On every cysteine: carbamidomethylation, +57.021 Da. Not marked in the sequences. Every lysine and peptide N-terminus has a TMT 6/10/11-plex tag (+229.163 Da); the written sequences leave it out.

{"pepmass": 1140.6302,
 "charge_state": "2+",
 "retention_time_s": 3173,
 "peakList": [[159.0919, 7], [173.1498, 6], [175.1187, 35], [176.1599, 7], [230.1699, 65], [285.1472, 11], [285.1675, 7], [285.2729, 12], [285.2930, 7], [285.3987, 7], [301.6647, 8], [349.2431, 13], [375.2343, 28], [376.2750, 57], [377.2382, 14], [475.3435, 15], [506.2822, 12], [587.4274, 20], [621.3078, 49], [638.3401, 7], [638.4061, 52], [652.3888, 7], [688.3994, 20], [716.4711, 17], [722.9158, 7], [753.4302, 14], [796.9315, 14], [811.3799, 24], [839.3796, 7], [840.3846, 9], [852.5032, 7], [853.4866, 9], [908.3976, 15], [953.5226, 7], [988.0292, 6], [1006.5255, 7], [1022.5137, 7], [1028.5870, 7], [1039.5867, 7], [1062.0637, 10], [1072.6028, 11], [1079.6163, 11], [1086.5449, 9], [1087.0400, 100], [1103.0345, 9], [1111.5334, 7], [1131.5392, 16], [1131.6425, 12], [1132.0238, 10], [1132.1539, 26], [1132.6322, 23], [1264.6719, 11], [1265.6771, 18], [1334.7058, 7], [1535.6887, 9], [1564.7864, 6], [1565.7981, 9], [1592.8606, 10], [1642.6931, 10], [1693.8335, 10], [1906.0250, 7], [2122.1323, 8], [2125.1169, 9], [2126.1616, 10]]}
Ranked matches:
  KEFSEEALAELAESIR, probability 0.99
Mods: only the fixed ones
Chemical formula: C95[13C]8H168N22[15N]2O33
Mass error: +1.9 ppm
Matched intensity: 28%
Protein match: Chromosome partitioning protein ParB (DQK91_04125, A0A6P1ZJU7)
Position in protein: 45-60
Stretches of unproven order: F3-E5, A7-E10, L11-E13, S14-I15
Annotation: 175.1187 y1, 230.1699 cleaved tag, 375.2343 y3, 587.4274 b1, 688.3994 y6, 716.4711 b2, 796.9315 b10++, 953.5226 b13++, 988.0292 b14-H2O++, 1072.6028 y10, 1079.6163 b5, 1564.7864 y14, 1565.7981 y14 iso1, 1592.8606 b10, 1693.8335 y15, 1906.0250 b13

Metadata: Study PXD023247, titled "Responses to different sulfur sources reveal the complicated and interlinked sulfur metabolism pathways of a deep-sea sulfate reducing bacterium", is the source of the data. Sample organism: Oceanidesulfovibrio marinus. Conditions of this sample: run type: fraction series; strain: CS1; material: cells. Proteolysis was carried out with trypsin. Measured on Q Exactive Plus (HCD).